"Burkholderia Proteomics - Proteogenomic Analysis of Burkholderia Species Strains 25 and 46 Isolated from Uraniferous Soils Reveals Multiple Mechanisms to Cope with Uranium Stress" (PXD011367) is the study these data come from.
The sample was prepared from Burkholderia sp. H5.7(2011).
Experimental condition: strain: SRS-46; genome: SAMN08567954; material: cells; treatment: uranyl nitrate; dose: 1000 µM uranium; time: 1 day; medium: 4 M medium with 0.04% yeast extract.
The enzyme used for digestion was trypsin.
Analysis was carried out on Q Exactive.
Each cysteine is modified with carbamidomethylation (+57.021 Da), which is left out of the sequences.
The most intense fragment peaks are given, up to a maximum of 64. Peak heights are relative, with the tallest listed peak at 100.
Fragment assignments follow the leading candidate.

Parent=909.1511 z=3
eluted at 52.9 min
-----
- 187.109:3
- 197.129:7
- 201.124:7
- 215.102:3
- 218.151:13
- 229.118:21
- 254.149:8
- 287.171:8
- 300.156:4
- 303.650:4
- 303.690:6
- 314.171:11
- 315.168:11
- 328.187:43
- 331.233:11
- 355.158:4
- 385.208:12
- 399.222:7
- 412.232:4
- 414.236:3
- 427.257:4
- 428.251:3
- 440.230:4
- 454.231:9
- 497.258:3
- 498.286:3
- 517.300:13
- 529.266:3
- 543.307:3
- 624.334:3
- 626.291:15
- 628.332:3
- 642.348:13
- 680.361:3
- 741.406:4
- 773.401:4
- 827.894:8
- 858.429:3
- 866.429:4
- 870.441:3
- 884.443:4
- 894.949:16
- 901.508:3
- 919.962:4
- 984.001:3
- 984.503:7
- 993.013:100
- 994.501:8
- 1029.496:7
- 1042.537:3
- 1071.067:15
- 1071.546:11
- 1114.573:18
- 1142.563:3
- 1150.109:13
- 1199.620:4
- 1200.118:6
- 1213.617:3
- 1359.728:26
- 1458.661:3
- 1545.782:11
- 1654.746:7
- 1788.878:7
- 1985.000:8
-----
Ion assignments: 187.109 (int DV-CO), 197.129 (int VP), 201.124 (a2), 215.102 (int DV), 218.151 (y2), 229.118 (b2), 254.149 (int GVP), 300.156 (int LDA), 314.171 (int DVV), 315.168 (int VASG), 328.187 (b3), 331.233 (y3), 385.208 (int DVVA), 427.257 (b4), 428.251 (y4-H2O), 440.230 (int PVGW), 498.286 (b5), 517.300 (y5), 624.334 (b7-H2O), 626.291 (int PVGWGE), 642.348 (b7), 680.361 (y12++), 741.406 (b8), 773.401 (y14++), 866.429 (y15++), 894.949 (y16++), 901.508 (y8), 984.001 (y18-H2O++), 984.503 (y18-NH3++), 993.013 (y18++), 1042.537 (y19++), 1071.067 (y20++), 1114.573 (y21++), 1150.109 (y22++), 1199.620 (y23++), 1200.118 (y23++ isotope), 1359.728 (y12), 1545.782 (y14), 1788.878 (y16), 1985.000 (y18)
Likeliest peptide: IDVVASGVPVGWGEPVFDRLDADIAK (0.99)
Modified residues: none | Molecular formula: C124H193N31O38 | Calculated mass: 2724.4123 Da | Bond coverage: 15 of 25 | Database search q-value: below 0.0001 | Residues the ladder does not order: I1-D2, P9-V10, G13-E14, P15-D18, R19-D21, A22-D23, A25-K26